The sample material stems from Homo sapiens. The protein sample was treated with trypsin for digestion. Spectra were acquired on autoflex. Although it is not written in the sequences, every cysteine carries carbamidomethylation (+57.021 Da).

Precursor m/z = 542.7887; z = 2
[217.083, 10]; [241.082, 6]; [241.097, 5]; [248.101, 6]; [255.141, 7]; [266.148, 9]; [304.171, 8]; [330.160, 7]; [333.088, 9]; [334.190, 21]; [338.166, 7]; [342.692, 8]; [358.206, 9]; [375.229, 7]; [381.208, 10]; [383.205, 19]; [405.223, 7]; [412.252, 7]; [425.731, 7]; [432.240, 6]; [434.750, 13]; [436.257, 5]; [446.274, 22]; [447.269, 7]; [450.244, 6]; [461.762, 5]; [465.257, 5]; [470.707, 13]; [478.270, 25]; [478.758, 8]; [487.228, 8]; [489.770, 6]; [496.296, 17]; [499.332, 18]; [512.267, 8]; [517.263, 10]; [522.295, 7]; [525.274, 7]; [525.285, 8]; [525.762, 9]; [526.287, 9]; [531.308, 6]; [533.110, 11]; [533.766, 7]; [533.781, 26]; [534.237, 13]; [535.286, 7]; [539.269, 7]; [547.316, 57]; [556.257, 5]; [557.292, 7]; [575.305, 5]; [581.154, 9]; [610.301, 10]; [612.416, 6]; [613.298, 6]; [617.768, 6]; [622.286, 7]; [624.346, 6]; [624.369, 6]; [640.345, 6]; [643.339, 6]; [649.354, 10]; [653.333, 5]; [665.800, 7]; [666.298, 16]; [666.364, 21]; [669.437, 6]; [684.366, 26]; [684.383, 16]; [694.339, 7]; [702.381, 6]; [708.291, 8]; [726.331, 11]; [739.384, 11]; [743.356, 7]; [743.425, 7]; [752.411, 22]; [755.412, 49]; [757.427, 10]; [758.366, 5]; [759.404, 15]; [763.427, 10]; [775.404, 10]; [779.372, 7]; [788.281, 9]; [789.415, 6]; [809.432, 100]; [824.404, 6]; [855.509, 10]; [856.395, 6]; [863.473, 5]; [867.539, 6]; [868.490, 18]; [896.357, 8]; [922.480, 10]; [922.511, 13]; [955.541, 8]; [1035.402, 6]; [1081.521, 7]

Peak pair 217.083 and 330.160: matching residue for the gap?
That is a gap of 113.077, so it matches leucine or isoleucine (L/I) (residue mass 113.084).

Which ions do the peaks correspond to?
m/z 375.229: y3
m/z 446.274: y4
m/z 547.316: y5
m/z 684.383: y6
m/z 342.692: y6++
m/z 755.412: y7
m/z 868.490: y8
m/z 434.750: y8++
m/z 955.541: y9
m/z 478.270: y9++
m/z 217.083: b2
m/z 330.160: b3
m/z 358.206: y3-NH3
m/z 666.364: y6-H2O
m/z 779.372: b8-H2O
m/z 533.781: precursor-H2O++

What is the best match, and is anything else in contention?
ESLAHTASLR (high, 99%)

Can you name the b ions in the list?
b2 and b3.

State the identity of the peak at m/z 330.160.
It is b3 at m/z 330.160: the first 3 residues (ESL), charge 1+.